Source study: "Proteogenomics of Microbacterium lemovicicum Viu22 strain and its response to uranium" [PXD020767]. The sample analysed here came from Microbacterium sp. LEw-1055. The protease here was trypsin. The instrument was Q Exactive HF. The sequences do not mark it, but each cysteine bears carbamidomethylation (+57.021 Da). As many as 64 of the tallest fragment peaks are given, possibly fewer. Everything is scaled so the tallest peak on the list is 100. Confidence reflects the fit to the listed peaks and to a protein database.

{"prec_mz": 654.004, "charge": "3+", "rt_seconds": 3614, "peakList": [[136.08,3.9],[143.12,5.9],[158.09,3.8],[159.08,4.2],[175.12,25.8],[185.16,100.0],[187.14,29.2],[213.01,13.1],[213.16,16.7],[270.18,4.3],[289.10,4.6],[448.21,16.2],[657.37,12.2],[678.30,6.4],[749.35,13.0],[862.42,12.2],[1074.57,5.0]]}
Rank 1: VIGTEDDRLVLATESGER, probability 0.90
Elemental formula: C81H138N24O32
Theoretical neutral mass: 1958.9909 Da
Share of listed intensity explained: 75%
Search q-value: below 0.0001
Assignments: 158.09 -> y1-NH3; 159.08 -> internal GT; 175.12 -> y1; 185.16 -> a2; 213.16 -> b2; 270.18 -> b3; 448.21 -> y4; 678.30 -> y6; 749.35 -> y7; 862.42 -> y8; 1074.57 -> y10